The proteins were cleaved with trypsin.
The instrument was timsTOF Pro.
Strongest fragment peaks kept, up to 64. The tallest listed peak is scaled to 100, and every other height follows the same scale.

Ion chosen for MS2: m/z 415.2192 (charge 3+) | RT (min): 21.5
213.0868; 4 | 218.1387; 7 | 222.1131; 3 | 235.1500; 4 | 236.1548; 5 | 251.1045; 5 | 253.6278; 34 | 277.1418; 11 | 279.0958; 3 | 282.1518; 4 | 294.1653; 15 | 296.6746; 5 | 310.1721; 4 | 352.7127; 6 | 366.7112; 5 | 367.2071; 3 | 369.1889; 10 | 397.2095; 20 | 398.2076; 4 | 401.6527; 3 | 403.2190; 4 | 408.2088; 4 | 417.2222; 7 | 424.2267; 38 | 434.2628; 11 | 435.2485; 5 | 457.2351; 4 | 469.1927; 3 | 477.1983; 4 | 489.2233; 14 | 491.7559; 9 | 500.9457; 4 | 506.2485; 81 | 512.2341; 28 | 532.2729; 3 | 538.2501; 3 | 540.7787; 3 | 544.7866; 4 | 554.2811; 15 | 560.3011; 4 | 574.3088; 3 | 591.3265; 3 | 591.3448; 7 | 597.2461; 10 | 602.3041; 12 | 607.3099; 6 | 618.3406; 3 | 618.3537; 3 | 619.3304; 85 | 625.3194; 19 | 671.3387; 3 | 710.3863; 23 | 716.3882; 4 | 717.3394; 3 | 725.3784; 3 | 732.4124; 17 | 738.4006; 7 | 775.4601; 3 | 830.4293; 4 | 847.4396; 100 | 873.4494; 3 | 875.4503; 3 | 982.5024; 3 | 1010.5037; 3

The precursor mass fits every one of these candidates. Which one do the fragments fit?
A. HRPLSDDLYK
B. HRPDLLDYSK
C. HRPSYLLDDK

The answer is HRPDLLDYSK, option B. Matched b and y ions per candidate: 3 for A, 14 for B and 3 for C.

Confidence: very strong
Identified fragments:
y3 397.2095
y4 512.2341
y5 625.3194
y6 738.4006
b2 294.1653
b4 506.2485
b4 2+ 253.6278
b5 619.3304
b5 2+ 310.1721
b6 732.4124
b6 2+ 366.7112
b7 847.4396
b7 2+ 424.2267
b8 1010.5037
y5-H2O 607.3099
y9-H2O 2+ 544.7866
b2-NH3 277.1418
b4-NH3 489.2233
b5-NH3 602.3041
b7-NH3 830.4293
int PD 213.0868
int YS 251.1045
int DY 279.0958
int RPD 369.1889
int PDLLD 554.2811